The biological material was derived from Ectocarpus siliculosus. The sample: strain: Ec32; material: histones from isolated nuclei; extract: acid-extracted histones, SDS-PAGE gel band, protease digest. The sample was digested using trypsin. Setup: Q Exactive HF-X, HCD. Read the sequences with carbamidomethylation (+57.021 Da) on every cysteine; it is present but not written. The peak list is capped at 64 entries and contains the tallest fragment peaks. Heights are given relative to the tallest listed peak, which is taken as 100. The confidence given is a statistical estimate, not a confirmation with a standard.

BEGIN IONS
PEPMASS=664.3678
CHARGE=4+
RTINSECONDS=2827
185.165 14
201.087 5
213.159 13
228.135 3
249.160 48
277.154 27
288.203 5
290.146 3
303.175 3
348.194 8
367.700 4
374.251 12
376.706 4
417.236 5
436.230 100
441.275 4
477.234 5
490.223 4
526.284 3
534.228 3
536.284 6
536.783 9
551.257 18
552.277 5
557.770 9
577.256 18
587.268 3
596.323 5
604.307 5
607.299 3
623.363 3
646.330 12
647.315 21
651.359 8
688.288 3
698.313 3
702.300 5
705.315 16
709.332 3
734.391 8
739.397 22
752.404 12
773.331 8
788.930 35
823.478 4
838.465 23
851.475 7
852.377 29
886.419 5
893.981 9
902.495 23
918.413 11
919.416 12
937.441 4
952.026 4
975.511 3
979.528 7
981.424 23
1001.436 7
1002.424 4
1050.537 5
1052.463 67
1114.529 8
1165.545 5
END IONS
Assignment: GRPPSGVTVQVVGIRPQSEGHVELR
Confidence: good
Modifications: none | Calculated monoisotopic mass: 2653.4412 Da | Precursor error: +0.3 ppm | Cleavages seen: 7 of 24 | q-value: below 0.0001
Labelled peaks:
788.930,y14²⁺
838.465,y15²⁺
902.495,y16²⁺
739.397,y13²⁺
752.404,b8
893.981,y16-NH3²⁺
651.359,b7
734.391,b8-H2O
851.475,b9
979.528,b10
288.203,y2
417.236,b9-H2O²⁺
376.706,b8²⁺
952.026,y17²⁺
367.700,b8-H2O²⁺
823.478,a9
623.363,a7
526.284,y14³⁺
Probable co-eluting peptide: YLAEFQSAEDR, 2+, precursor 664.81. Ions: b2 277.154, y2 290.146, b3 348.194, b4 477.234, y4 490.223, y5 577.256, y6 705.315, y8 981.424, y9 1052.463, y10 1165.545